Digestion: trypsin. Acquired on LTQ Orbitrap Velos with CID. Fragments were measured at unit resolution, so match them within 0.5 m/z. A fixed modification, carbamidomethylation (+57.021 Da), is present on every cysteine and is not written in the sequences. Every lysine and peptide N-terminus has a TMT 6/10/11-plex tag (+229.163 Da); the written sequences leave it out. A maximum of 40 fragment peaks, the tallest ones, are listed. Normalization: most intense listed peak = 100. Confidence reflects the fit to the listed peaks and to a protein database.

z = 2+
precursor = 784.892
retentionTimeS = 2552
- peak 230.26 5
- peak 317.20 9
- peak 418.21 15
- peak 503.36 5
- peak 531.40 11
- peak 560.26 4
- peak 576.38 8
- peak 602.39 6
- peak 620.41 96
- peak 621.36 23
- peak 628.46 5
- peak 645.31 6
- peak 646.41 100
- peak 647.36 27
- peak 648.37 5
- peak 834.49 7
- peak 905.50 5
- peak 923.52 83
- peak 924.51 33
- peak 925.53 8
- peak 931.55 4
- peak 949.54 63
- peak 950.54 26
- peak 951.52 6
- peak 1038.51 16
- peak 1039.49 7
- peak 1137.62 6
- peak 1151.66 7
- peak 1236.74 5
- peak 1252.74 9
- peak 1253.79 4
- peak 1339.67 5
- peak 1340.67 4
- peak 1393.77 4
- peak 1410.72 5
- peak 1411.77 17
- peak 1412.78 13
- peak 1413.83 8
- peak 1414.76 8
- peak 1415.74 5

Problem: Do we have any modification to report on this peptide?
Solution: No, none.

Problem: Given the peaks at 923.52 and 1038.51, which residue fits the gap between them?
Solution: Gap: 114.99 | Match: aspartate (D) | Residue mass: 115.03

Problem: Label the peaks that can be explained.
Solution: y6 (620.41) | y9 (923.52) | y10 (1038.51) | y11 (1151.66) | y11++ (576.38) | y12 (1252.74) | b1 (317.20) | b2 (418.21) | b3 (531.40) | b4 (646.41) | b6 (834.49) | b7 (949.54) | b9 (1137.62) | b10 (1236.74) | y6-H2O (602.39) | y9-H2O (905.50) | b4-H2O (628.46) | b7-H2O (931.55) | a3 (503.36) | y6 M+1 (621.36) | b4 M+1 (647.36) | y9 M+1 (924.51) | b7 M+1 (950.54) | y10 M+1 (1039.49) | y12 M+1 (1253.79)

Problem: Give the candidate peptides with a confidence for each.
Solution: STIDMGDTSVSAR
Certainty: firm